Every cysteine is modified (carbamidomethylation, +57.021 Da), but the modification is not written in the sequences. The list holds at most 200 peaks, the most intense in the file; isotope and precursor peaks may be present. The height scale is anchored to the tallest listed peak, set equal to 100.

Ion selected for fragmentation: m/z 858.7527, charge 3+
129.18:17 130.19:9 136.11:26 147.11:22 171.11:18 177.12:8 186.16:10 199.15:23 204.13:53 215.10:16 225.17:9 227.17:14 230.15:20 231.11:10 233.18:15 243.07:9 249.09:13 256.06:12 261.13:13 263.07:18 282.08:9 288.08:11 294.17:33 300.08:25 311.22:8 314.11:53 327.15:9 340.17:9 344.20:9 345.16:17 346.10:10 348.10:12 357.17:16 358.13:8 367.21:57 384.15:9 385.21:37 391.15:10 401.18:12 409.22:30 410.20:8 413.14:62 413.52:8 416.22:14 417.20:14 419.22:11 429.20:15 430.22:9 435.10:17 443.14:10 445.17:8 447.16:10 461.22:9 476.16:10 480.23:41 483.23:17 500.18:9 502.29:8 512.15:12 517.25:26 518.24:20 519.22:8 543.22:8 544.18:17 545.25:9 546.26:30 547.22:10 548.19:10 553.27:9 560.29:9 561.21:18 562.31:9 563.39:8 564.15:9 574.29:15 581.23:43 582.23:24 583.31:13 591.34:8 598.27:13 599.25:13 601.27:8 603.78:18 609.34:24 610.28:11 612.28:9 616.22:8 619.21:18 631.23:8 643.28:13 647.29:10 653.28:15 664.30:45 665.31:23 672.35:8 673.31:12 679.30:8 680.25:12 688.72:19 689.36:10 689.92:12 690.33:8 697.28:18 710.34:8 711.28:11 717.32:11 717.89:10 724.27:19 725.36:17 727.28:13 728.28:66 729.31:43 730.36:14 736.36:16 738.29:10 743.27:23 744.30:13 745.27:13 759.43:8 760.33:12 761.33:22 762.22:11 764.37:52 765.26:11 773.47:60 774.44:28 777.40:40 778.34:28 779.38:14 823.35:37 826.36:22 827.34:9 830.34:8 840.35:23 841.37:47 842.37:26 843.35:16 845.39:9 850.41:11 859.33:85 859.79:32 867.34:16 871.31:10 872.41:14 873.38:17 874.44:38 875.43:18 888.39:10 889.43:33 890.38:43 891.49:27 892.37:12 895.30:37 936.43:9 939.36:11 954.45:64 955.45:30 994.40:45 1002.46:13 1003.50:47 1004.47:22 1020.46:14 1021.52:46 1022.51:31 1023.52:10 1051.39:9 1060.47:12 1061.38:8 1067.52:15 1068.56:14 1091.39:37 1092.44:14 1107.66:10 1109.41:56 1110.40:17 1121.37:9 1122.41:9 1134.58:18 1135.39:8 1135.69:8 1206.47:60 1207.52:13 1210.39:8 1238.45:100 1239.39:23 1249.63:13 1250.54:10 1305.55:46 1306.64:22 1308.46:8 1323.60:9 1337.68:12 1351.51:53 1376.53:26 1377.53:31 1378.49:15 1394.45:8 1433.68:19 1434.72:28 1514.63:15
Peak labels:
147.11	y1
294.17	y2
409.22	y3
480.23	y4
581.23	y5
728.28	y6
841.37	y7
954.45	y8
1067.52	y9
243.07	b2
300.08	b3
447.16	b4
761.33	b7
889.43	b8
445.17	b8^2+
1020.46	b9
1121.37	b10
1394.45	b13
867.34	b16^2+
391.15	y3-H2O
564.15	y5-NH3
711.28	y6-NH3
936.43	y8-H2O
429.20	b4-H2O
544.18	b5-H2O
672.35	b6-H2O
743.27	b7-H2O
871.31	b8-H2O
215.10	a2
410.20	y3 13C
762.22	b7 13C
842.37	y7 13C
955.45	y8 13C
Ranked matches:
- ELGFDQAQMTDASLLILFTADM[Oxidation]K | 99%
Elemental formula: C113H180N26O38S2 | Monoisotopic mass: 2573.2393 Da | Precursor error: -1.2 ppm | Bonds covered: 17 of 22 | Protein: Nitroreductase (Tery_2657, Q111H3) | Residues whose order the peaks leave open: E1-L2, D5-A7, D11-S13

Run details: Origin (species): Trichodesmium erythraeum IMS101. Recorded for this sample: strain: IMS101. Peptides were generated by digestion with trypsin. Instrument of acquisition: Orbitrap Fusion. Low-resolution MS/MS; allow 0.5 m/z on fragment masses.